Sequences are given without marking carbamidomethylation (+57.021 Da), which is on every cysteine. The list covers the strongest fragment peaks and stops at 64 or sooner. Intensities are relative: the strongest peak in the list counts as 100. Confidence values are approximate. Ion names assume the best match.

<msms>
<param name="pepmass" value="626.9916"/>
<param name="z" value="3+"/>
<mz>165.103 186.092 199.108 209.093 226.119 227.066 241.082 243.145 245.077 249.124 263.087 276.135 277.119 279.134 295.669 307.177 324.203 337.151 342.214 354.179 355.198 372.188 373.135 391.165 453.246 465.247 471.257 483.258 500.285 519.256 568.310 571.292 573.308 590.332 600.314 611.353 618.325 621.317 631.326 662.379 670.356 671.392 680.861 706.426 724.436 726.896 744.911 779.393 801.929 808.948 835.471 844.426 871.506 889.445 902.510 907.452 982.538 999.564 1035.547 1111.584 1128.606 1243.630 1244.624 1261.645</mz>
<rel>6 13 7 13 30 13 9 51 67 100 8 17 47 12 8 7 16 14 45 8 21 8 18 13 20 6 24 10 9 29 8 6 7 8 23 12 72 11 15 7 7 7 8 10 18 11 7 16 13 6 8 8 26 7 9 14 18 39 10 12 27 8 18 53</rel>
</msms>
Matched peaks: a2 (249.124), b5 (618.325), y2-H2O (245.077), y10 (1261.645), internal-NK (243.145), b2 (277.119), internal-NKV (342.214), b4 (519.256), internal-ENKV (471.257), b5-H2O (600.314), internal-PEK (355.198), y10-NH3 (1244.624), y3-H2O (373.135), internal-PEKQKL (724.436), internal-FQ (276.135), y6 (779.393), y10^2 (631.326), y7 (907.452), b3 (391.165), y13^2 (801.929), internal-PEKQK (611.353), precursor-NH3^3 (621.317), y8 (1035.547), internal-PEKQ (483.258), y11^2 (680.861), a5 (590.332), y2 (263.087), b7 (844.426), y10-H2O (1243.630), internal-ENK (372.188), internal-ENK-H2O (354.179), b11-H2O^2 (662.379), y7-H2O (889.445), b12^2 (744.911), b13^2 (808.948)
Rank 1: FENKVPEKQKLFQED (0.99)
Modified residues: none
Elemental formula: C85H131N21O27
Calculated monoisotopic mass: 1877.9523 Da
Bond coverage: 9 of 14
Measured neutral mass: 1877.953 Da
Order taken from the database: F1-E2, P6-E7, K10-F12, E14-D15

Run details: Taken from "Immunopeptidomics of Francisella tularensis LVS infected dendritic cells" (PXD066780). Peptides analyzed as is, no protease digest. Measurements were performed with Q Exactive as the instrument.